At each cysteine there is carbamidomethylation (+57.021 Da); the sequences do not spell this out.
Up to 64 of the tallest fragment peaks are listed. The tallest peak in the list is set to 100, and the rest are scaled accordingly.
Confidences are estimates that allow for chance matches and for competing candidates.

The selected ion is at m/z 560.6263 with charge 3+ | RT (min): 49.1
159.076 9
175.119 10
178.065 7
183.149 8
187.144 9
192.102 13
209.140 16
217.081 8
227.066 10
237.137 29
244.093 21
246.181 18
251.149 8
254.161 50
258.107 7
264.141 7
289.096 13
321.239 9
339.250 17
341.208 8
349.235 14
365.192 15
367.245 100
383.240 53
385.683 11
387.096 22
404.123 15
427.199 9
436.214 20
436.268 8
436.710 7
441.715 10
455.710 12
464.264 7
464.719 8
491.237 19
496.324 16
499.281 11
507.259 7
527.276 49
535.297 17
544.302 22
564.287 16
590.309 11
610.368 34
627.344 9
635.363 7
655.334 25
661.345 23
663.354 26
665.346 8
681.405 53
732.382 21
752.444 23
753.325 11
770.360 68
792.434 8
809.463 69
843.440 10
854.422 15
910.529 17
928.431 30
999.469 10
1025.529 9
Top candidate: RPICQDTGAANIHVK (near certain, 99%)
Modified residues: only the fixed ones | Elemental formula: C70H118N24O22S | Precursor error: -0.1 ppm | Cleavages seen: 12 of 14 | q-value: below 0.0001 | From protein: Fumarate hydratase class I (SPO1498, Q5LTB6) | Residues: 63-77 | Taxon: Ruegeria pomeroyi
Ions assigned: 159.076 (internal TG), 175.119 (b3-H2O^2), 217.081 (internal DT), 237.137 (b2-NH3), 244.093 (internal QD), 246.181 (y2), 251.149 (internal IH), 254.161 (b2), 264.141 (b4^2), 289.096 (internal CQ), 339.250 (a3), 341.208 (y6^2), 349.235 (b3-H2O), 365.192 (internal NIH), 367.245 (b3), 383.240 (y3), 385.683 (b6^2), 404.123 (internal CQD), 427.199 (b7-H2O^2), 455.710 (b8-H2O^2), 464.264 (internal NIHV), 464.719 (b8^2), 491.237 (b9-H2O^2), 496.324 (y4), 499.281 (a4), 527.276 (b4), 610.368 (y5), 627.344 (a5), 655.334 (b5), 681.405 (y6), 752.444 (y7), 770.360 (b6), 792.434 (y8-NH3), 809.463 (y8), 928.431 (b8), 999.469 (b9), 1025.529 (y10)
Likely also present: AADQAAVNAMR, charge 2, m/z 559.27; its peaks: 258.107 (b3), 590.309 (y5), 661.345 (y6), 732.382 (y7)

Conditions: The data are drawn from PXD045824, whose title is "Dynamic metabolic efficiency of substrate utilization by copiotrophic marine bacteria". The study covers Alteromonas macleodii and Ruegeria pomeroyi DSS-3. Experimental condition: strain: DSS-3; material: cells; medium: acetate. The peptides come from proteins digested with trypsin. The mass spectrometer was Orbitrap Fusion.